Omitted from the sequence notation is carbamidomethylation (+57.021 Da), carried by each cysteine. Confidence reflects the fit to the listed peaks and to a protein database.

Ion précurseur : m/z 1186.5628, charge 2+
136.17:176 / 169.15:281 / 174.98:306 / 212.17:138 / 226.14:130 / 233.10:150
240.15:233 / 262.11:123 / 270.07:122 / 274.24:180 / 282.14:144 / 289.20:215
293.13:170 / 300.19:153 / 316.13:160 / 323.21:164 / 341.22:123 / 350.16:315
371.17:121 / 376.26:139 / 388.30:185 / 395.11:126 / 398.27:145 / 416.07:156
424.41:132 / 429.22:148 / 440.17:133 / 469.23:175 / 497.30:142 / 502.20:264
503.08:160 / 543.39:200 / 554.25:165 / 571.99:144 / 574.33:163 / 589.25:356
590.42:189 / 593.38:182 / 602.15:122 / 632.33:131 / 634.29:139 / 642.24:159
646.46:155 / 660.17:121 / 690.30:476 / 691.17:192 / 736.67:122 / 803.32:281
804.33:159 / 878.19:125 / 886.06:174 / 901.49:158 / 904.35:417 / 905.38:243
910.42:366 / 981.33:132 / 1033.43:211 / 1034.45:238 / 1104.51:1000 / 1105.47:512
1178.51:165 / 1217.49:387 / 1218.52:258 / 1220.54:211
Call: YEGFGPNGSM[Oxidation]VIAETLTSNVNR - 0.99
Calculated monoisotopic mass: 2371.1114 Da; Cleavages seen: 15 of 21; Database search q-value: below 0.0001; Residues the ladder does not order: Y1-E2, P6-V11
Explained peaks:
136.17:176 = n/a / 169.15:281 = n/a / 174.98:306 = y1 / 212.17:138 = n/a / 226.14:130 = n/a / 233.10:150 = n/a
240.15:233 = n/a / 262.11:123 = n/a / 270.07:122 = n/a / 274.24:180 = n/a / 282.14:144 = n/a / 289.20:215 = y2
293.13:170 = b2 / 300.19:153 = n/a / 316.13:160 = n/a / 323.21:164 = n/a / 341.22:123 = n/a / 350.16:315 = b3
371.17:121 = y3-NH3 / 376.26:139 = n/a / 388.30:185 = y3 / 395.11:126 = n/a / 398.27:145 = n/a / 416.07:156 = n/a
424.41:132 = n/a / 429.22:148 = n/a / 440.17:133 = n/a / 469.23:175 = a4 / 497.30:142 = b4 / 502.20:264 = y4
503.08:160 = n/a / 543.39:200 = n/a / 554.25:165 = b5 / 571.99:144 = n/a / 574.33:163 = n/a / 589.25:356 = y5
590.42:189 = n/a / 593.38:182 = n/a / 602.15:122 = n/a / 632.33:131 = n/a / 634.29:139 = n/a / 642.24:159 = n/a
646.46:155 = n/a / 660.17:121 = n/a / 690.30:476 = y6 / 691.17:192 = y6 iso1 / 736.67:122 = n/a / 803.32:281 = y7
804.33:159 = n/a / 878.19:125 = n/a / 886.06:174 = n/a / 901.49:158 = n/a / 904.35:417 = y8 / 905.38:243 = y8 iso1
910.42:366 = y17²⁺ / 981.33:132 = n/a / 1033.43:211 = y9 / 1034.45:238 = n/a / 1104.51:1000 = y10 / 1105.47:512 = y10 iso1
1178.51:165 = n/a / 1217.49:387 = y11 / 1218.52:258 = y11 iso1 / 1220.54:211 = n/a

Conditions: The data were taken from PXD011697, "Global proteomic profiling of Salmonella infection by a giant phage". Source species: Salmonella phage SPN3US. Experimental condition: material: cells; medium: M9CA medium with glucose. Proteolysis: trypsin. The mass spectrometer was Orbitrap Fusion Lumos. Fragment masses are of low resolution, good to about 0.5 m/z.